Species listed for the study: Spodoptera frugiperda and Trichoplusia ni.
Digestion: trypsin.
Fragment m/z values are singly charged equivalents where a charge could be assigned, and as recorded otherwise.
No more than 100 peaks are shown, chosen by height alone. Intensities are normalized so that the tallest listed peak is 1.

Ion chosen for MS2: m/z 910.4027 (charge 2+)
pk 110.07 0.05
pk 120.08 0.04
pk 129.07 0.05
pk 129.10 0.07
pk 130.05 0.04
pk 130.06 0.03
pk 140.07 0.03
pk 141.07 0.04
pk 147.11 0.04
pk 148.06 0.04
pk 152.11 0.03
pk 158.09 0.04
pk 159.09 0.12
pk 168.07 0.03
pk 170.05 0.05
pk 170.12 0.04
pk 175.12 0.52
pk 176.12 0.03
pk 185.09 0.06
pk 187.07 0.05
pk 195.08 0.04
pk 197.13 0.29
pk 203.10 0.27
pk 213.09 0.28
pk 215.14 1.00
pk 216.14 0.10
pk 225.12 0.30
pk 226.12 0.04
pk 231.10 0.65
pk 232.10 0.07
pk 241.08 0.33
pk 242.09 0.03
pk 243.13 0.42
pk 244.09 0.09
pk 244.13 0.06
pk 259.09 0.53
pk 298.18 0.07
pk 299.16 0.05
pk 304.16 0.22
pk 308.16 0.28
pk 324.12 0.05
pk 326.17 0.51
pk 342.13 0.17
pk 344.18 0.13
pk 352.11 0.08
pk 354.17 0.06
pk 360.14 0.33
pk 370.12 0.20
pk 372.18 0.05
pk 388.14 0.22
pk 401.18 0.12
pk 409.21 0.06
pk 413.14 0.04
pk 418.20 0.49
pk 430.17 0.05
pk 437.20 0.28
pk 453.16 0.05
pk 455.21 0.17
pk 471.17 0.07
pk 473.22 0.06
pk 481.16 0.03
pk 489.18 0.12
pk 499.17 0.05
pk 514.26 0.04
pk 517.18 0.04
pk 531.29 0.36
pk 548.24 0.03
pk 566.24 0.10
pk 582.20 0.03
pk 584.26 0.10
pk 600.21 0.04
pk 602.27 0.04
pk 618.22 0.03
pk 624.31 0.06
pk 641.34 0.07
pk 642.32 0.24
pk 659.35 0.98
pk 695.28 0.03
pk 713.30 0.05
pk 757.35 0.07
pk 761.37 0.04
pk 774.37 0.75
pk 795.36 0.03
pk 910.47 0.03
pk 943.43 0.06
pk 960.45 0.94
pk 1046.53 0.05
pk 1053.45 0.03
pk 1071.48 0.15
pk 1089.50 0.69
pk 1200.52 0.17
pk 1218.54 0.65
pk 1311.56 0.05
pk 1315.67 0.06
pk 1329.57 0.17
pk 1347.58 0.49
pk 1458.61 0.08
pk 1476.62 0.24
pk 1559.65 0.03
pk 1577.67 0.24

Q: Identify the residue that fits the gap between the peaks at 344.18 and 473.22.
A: The step is 129.04; glutamate (E) has residue mass 129.04 and matches it.

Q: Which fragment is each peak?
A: y1-NH3 158.09, imm W 159.09, y1 175.12, y1 13C 176.12, int(TE-CO) 203.10, int(TE-H2O) 213.09, a2 215.14, a2 13C 216.14, b2-H2O 225.12, int(TE) 231.10, int(TE) 13C 232.10, int(EE-H2O) 241.08, int(EE-H2O) 13C 242.09, b2 243.13, int(DQ) 244.09, int(EE) 259.09, y2 304.16, b3-H2O 326.17, int(TEE-H2O) 342.13, b3 344.18, int(TEE) 360.14, int(EEE-H2O) 370.12, int(EEE) 388.14, y3-NH3 401.18, y3 418.20, b4-H2O 455.21, b4 473.22, int(TEEE) 489.18, y4-NH3 514.26, int(EEEE) 517.18, y4 531.29, b5-H2O 584.26, b5 602.27, y5-H2O 641.34, y5-NH3 642.32, y5 659.35, b6-H2O 713.30, y6-NH3 757.35, y6 774.37, y7-NH3 943.43, y7 960.45, y8-H2O 1071.48, y8 1089.50, y9-H2O 1200.52, y9 1218.54, y10-H2O 1329.57, y10 1347.58, y11-H2O 1458.61, y11 1476.62, y12-H2O 1559.65, y12 1577.67

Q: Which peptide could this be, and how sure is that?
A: ELTEEEEWDQLNER
How sure: secure